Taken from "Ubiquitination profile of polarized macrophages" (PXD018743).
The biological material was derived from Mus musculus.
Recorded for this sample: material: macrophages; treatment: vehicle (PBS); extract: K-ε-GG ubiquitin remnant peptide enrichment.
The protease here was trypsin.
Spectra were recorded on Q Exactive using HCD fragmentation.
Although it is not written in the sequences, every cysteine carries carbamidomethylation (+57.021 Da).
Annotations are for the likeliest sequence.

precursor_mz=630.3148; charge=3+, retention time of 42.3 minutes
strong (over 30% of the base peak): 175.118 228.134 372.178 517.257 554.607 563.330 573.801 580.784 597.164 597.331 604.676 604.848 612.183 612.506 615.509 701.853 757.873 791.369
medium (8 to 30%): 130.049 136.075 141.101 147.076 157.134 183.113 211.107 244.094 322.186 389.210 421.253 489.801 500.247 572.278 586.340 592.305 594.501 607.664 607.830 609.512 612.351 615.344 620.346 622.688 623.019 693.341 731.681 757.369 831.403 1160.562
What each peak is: y1+ (175.118), b2-NH3+ (211.107), b2+ (228.134), y2+ (322.186), y3+ (421.253), y13+++ (554.607), y5+ (563.330), y10++ (580.784), y11-NH3++ (693.341), y11++ (701.853), y12-NH3++ (757.369), y13++ (831.403), y10+ (1160.562)
Putative peptide: LNMQK(+114.04)SMQNHAAVFR (prob. 99%)
Molecular formula: C79H129N27O23S2; Precursor mass error: +1.6 ppm; Explained intensity: 29%; Organism: Mus musculus; Measured neutral mass: 1887.923 Da; Residues the ladder does not order: L1-N2, M3-Q4, S6-H10